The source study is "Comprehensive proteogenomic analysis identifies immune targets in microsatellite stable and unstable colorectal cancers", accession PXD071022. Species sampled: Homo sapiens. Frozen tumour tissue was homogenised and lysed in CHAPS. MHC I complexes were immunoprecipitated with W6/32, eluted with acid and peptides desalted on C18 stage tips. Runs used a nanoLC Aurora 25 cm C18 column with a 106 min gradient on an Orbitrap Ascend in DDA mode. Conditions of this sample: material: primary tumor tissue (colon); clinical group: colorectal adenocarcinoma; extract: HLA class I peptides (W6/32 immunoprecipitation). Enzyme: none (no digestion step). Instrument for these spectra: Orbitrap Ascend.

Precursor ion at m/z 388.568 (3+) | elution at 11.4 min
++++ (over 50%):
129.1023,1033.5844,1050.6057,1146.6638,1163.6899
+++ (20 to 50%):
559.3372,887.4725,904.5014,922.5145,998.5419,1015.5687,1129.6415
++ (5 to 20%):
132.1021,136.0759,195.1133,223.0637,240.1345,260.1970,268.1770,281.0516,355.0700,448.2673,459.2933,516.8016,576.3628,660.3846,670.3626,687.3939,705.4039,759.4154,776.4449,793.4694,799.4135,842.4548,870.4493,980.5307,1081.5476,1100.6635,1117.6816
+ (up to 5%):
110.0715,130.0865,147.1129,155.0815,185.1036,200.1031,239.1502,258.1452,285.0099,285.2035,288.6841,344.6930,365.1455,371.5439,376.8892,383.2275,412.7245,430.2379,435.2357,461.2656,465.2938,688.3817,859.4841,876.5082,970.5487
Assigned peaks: y1 = 132.1021, y2 = 260.1970, y4 = 459.2933, b2 = 285.2035, b3 = 448.2673, b4 = 576.3628, b4 2+ = 288.6841, b5 = 705.4039, b6 = 776.4449, b7 = 904.5014, b8 2+ = 516.8016, b2-NH3 = 268.1770, b4-NH3 = 559.3372, b5-H2O = 687.3939, b5-NH3 = 688.3817, b5-NH3 2+ = 344.6930, b6-NH3 = 759.4154, b7-NH3 = 887.4725, b8-NH3 = 1015.5687, a7 = 876.5082, precursor = 1163.6899, Imm-Y = 136.0759
Peptide: KRYKEAQKI
Match confidence: almost certain
Modified residues: none
Molecular formula: C52H90N16O14
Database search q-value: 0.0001
Protein's organism: Homo sapiens